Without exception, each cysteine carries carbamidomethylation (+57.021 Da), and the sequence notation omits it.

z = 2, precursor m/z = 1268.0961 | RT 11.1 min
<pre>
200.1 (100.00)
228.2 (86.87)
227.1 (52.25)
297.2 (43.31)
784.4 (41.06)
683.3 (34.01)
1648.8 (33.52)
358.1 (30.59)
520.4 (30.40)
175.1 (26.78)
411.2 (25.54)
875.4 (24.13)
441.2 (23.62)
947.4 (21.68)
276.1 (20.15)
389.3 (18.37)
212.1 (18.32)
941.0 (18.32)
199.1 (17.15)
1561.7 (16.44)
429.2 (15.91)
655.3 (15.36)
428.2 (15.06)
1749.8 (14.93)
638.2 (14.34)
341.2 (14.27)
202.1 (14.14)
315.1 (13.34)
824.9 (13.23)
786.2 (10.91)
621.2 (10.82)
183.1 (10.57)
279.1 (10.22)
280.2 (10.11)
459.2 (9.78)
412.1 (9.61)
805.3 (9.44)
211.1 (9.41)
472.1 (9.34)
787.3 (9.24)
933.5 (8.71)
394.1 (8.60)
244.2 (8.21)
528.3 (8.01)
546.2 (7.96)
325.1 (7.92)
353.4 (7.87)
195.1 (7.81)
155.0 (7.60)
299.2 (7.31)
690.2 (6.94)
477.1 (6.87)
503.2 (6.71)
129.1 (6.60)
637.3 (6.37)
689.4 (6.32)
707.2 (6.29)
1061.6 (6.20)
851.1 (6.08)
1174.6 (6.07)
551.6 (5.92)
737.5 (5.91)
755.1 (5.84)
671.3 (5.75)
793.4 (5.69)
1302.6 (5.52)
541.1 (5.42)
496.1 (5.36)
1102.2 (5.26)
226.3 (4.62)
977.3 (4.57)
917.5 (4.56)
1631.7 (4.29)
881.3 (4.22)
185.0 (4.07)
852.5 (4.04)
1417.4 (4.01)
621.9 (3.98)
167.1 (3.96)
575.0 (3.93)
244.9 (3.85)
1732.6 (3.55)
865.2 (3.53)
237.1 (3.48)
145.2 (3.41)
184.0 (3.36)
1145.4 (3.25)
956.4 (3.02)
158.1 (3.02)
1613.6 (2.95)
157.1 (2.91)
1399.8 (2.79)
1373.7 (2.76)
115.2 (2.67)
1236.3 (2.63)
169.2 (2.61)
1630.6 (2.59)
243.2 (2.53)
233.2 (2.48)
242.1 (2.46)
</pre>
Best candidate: NLSNPEMTSGSDKINYTYMLTR
Estimated confidence: very high
Formula: C107H171N29O38S2
Precursor error: -0.2 ppm
Intensity explained: 57%
Backbone bonds with an ion: 17 of 21
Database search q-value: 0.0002
Observed mass: 2534.178 Da
Stretches of unproven order: N1-L2, P5-E6, G10-D12
What each peak is:
200.1,a2
228.2,b2
297.2,b3-H2O
784.4,y6
683.3,y5
1648.8,y14
520.4,y4
175.1,y1
411.2,b4-H2O
875.4,y15 2+
947.4,y7
276.1,y2
389.3,y3
941.0,y16 2+
1561.7,y13
429.2,b4
655.3,b6
1749.8,y15
638.2,b6-NH3
315.1,b3
824.9,y14 2+
786.2,b7
211.1,b2-NH3
503.2,y4-NH3
637.3,b6-H2O
1061.6,y8
1174.6,y9
1302.6,y10
1631.7,y14-NH3
956.4,b9-H2O
158.1,y1-NH3
157.1,y1-H2O
1399.8,y11-H2O

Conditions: Protease used: trypsin. Instrument = Orbitrap Fusion Lumos. Fragment tolerance: 0.5 m/z.